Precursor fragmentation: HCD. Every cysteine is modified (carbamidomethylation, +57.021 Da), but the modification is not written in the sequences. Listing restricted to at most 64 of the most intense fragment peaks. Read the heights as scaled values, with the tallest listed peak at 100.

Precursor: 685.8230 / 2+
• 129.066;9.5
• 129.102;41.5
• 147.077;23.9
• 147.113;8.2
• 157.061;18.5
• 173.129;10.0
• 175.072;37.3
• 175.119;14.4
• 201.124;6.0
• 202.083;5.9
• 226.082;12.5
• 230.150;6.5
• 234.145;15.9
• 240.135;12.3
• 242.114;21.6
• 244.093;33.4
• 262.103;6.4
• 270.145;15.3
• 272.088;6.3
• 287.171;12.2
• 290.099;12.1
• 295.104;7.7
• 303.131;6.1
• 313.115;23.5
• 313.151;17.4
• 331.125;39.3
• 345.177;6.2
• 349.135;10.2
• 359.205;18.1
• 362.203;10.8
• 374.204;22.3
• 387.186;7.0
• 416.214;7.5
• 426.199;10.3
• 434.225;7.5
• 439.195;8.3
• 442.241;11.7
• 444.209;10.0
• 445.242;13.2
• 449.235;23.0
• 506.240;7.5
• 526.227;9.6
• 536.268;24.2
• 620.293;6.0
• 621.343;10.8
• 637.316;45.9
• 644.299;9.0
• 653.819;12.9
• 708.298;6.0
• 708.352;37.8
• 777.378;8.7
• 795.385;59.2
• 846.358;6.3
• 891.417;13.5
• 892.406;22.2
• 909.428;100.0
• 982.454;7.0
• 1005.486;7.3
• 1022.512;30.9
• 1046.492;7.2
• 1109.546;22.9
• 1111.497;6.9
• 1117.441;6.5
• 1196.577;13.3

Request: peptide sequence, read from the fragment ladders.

Precursor: m/z 685.8230; charge: 2+; neutral mass: 1369.631 Da.

y ions, from the C-terminus, starting at water plus a proton (19.018):
y1 147.113: +128.095 = K
y2 234.145: +87.032 = S
y3 362.203: +128.058 = Q
y4 449.235: +87.032 = S
y5 536.268: +87.033 = S
y6 637.316: +101.048 = T
y7 708.352: +71.036 = A
y8 795.385: +87.033 = S
y9 909.428: +114.043 = N
y10 1022.512: +113.084 = L/I
y11 1109.546: +87.034 = S
y12 1196.577: +87.031 = S
The gap from the last y ion to the whole peptide (MH+) is 174.06, which corresponds to tentatively S + S

b ions read from the N-terminal end; the starting point is a proton (1.007):
b2 175.072: +174.065 = tentatively S + S
b3 262.103: +87.031 = S
b4 349.135: +87.032 = S

The steps fix [174.065]SSLNSATSSQSK, where a mass stands for residues that they leave open. L stands for leucine or isoleucine, which have the same mass.

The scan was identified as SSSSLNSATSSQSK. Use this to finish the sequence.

SS weighs 174.064, for the gap of 174.065.
Peptide mass: 1369.632 Da (calculated).

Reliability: 99%
Marked peaks: [(909.428, "y9"), (795.385, "y8"), (637.316, "y6"), (129.102, "y1-18"), (331.125, "b4-18"), (708.352, "y7"), (175.072, "b2"), (244.093, "b3-18"), (1022.512, "y10"), (536.268, "y5"), (147.077, "a2"), (449.235, "y4"), (1109.546, "y11"), (892.406, "y9-17"), (157.061, "b2-18"), (234.145, "y2"), (891.417, "y9-18"), (1196.577, "y12"), (362.203, "y3"), (349.135, "b4"), (173.129, "int SL-28"), (444.209, "b5-18"), (777.378, "y8-18"), (147.113, "y1"), (1005.486, "y10-17"), (262.103, "b3"), (345.177, "y3-17"), (303.131, "int SSQ"), (201.124, "int SL"), (620.293, "y6-17"), (202.083, "int NS")]